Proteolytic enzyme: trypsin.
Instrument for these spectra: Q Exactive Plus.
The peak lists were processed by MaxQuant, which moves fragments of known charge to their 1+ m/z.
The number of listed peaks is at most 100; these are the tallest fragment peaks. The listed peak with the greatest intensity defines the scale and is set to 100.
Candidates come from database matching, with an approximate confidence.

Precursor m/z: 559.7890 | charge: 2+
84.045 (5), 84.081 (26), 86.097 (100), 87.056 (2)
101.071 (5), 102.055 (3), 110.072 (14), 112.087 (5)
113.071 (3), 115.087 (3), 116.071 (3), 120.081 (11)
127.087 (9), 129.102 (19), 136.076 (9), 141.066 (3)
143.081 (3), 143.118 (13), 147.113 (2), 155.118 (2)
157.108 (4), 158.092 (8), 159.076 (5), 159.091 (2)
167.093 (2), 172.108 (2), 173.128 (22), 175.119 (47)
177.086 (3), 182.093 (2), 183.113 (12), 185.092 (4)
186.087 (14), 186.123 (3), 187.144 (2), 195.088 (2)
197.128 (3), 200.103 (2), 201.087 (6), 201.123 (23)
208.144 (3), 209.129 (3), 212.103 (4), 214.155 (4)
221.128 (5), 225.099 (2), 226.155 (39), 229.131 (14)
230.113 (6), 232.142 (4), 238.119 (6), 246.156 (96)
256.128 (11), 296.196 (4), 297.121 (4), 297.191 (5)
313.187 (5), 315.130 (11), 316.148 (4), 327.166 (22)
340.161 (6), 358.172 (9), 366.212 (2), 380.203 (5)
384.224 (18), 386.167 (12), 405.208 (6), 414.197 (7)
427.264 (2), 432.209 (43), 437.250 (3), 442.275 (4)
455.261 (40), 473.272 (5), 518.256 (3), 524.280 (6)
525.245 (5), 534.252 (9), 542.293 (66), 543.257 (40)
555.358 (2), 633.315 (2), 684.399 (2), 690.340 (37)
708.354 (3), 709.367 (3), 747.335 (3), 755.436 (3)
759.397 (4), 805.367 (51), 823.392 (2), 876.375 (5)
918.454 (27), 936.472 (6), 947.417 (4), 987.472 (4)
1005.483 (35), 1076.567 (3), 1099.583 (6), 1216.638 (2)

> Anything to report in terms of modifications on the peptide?
No.

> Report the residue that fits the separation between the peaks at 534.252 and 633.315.
The residue matching the gap of 99.063 is valine (V), residue mass 99.068.

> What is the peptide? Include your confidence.
ISIDGVETER (99%)

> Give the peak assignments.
{"imm. L/I": 86.097, "y7": 805.367, "y1": 175.119, "y6": 690.340, "y9": 1005.483, "y8": 918.454, "b2": 201.123, "a2": 173.128, "b2-18": 183.113, "y4": 534.252, "y1-17": 158.092, "y3": 405.208, "imm. E-18": 84.045, "imm. R-17": 112.087, "internal-SID": 316.148, "b3-18": 296.196, "y1-18": 157.108, "y9-18": 987.472, "imm. E": 102.055, "y5": 633.315}

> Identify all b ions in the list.
b2.

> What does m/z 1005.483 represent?
m/z 1005.483 = y9; the last 9 residues (SIDGVETER), charge 1+.

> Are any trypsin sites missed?
The peptide contains none.

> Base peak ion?
The signal at m/z 86.097 corresponds to imm. L/I, namely the immonium ion of leucine or isoleucine.